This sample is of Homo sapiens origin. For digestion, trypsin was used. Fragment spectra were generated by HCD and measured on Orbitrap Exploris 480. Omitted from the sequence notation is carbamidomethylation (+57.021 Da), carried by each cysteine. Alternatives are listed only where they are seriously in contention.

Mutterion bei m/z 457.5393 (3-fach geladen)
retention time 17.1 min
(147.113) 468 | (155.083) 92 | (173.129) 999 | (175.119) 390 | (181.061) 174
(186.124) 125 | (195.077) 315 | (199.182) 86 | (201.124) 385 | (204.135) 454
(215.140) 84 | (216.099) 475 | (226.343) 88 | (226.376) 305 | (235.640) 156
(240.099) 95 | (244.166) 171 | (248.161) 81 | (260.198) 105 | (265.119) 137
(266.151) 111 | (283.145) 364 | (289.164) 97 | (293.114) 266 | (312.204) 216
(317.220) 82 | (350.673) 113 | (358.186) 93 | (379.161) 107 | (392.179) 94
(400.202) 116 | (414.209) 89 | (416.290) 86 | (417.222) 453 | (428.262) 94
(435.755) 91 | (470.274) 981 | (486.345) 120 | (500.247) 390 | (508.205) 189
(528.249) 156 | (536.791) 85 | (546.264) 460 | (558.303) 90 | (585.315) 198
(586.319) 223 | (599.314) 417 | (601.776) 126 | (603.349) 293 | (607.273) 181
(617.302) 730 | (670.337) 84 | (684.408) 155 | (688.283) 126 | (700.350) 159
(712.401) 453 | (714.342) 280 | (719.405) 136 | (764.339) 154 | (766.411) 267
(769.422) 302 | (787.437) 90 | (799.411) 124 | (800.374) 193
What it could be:
1. SQYEVM(ox)AEQNR	firm, 99%
Modified residues: oxidation on M6
Elemental formula: C55H87N17O22S
Monoisotopic mass: 1369.5932 Da
Share of listed intensity explained: 24%
Cleavages seen: 9 of 10
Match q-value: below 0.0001
Protein: Keratin, type I cytoskeletal 19 (KRT19, P08727)
Species: Homo sapiens
Order not fixed by the main ion series: S1-Q2
Peak identities:
* 175.119 = y1
* 289.164 = y2
* 417.222 = y3
* 546.264 = y4
* 617.302 = y5
* 764.339 = y6
* 216.099 = b2
* 379.161 = b3
* 508.205 = b4
* 607.273 = b5
* 528.249 = y4-H2O
* 799.411 = y7-CH4SO
Probably co-isolated: RVEDVLGK (2+), giving y1 147.113, y2 204.135, y3 317.220, y4 416.290, b4 500.247, b5 599.314, b6 712.401, b7 769.422